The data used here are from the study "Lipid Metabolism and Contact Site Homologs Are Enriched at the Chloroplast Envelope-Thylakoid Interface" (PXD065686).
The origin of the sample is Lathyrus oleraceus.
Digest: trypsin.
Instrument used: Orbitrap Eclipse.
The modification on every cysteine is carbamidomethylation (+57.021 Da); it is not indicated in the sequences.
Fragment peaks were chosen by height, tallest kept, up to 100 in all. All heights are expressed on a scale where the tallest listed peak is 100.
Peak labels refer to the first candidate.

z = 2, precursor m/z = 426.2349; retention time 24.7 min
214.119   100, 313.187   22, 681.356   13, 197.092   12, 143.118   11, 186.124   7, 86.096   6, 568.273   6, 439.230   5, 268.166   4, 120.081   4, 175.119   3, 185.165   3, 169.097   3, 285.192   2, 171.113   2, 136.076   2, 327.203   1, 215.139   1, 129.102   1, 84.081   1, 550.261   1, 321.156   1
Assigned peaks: 175.119: y1 +R, 439.230: y3 +TY, 568.273: y4 +E, 681.356: y5 +L, 171.113: b2 +AV, 321.156: y2-NH3, 550.261: y4-H2O, 143.118: a2, 86.096: imm L/I, 136.076: imm Y
Hits: {"AVLETYR": 0.99}
Calculated mass: 850.4549 Da
Intensity explained: 23%
Bonds covered: 4 of 6
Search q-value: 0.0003
Source protein: Ferredoxin--nitrite reductase, chloroplastic (KIW84_073203, A0A9D4VNU4)
Position in protein: 333-339
Taxon: Pisum sativum
Observed mass: 850.455 Da